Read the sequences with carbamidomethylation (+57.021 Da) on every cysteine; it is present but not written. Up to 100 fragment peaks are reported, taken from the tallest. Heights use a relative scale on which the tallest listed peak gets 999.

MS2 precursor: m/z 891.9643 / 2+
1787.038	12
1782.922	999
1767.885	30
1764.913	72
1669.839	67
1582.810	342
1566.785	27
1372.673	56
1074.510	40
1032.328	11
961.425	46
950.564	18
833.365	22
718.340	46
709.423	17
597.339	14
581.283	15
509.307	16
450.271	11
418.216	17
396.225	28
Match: LSPLGQLLQDHYGWR
Confidence: near certain
Other possibilities: -
Mods: none; Calculated monoisotopic mass: 1781.9213 Da; Mass error: -4.1 ppm; Backbone bonds with an ion: 9 of 14; Species: Mus musculus; Neutral mass: 1781.914 Da; Stretches of unproven order: P3-L4, G5-L7, G13-R15
Ion assignments: y3 (418.22), y4 (581.28), y5 (718.34), y6 (833.37), y7 (961.43), y8 (1074.51), y11 (1372.67), y13 (1582.81), y14 (1669.84), b7 (709.42), b9 (950.56), b5-H2O (450.27), prec (1782.92), internal PLGQ (396.23), internal PLGQL (509.31)

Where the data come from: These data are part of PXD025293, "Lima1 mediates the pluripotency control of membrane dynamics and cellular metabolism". Species of origin: Mus musculus. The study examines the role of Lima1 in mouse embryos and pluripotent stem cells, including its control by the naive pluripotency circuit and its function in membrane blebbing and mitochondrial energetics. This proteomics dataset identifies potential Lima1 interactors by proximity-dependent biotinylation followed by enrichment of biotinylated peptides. The peptides result from digestion with trypsin. Acquisition instrument: timsTOF Pro. The software merged each recognised isotope cluster into one peak at charge 1.